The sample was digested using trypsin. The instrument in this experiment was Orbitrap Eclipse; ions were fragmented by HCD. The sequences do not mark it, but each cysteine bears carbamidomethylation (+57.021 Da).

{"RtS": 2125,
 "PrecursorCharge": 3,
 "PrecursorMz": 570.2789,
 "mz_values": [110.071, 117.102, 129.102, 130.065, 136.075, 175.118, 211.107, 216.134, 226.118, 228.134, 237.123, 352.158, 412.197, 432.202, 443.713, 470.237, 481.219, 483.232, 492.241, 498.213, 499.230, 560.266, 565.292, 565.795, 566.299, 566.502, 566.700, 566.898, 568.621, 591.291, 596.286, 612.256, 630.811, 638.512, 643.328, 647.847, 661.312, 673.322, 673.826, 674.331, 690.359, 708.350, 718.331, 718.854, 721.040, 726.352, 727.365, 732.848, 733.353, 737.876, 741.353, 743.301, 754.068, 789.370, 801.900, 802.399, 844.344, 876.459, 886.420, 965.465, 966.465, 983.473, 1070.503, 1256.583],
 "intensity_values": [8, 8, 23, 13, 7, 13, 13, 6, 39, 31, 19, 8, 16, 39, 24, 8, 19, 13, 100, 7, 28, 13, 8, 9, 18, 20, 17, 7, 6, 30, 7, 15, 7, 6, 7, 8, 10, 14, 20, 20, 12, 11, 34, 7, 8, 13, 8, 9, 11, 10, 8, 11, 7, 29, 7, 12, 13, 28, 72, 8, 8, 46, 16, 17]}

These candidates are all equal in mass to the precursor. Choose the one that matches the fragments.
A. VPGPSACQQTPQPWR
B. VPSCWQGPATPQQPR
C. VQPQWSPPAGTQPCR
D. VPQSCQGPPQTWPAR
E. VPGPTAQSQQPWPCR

Final answer: C, VQPQWSPPAGTQPCR.

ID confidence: 0.99
Peak assignments: [(175.118, "y1"), (432.202, "y3"), (560.266, "y4"), (661.312, "y5"), (718.331, "y6"), (789.370, "y7"), (886.420, "y8"), (443.713, "y8²⁺"), (983.473, "y9"), (492.241, "y9²⁺"), (1070.503, "y10"), (1256.583, "y11"), (741.353, "y13²⁺"), (228.134, "b2"), (726.352, "b6"), (965.465, "y9-H2O"), (483.232, "y9-H2O²⁺"), (732.848, "y13-NH3²⁺"), (211.107, "b2-NH3"), (708.350, "b6-H2O"), (226.118, "QP internal"), (412.197, "PQW internal"), (499.230, "PQWS internal"), (596.286, "PQWSP internal"), (733.353, "y13-NH3²⁺ M+1"), (966.465, "y9-H2O M+1")]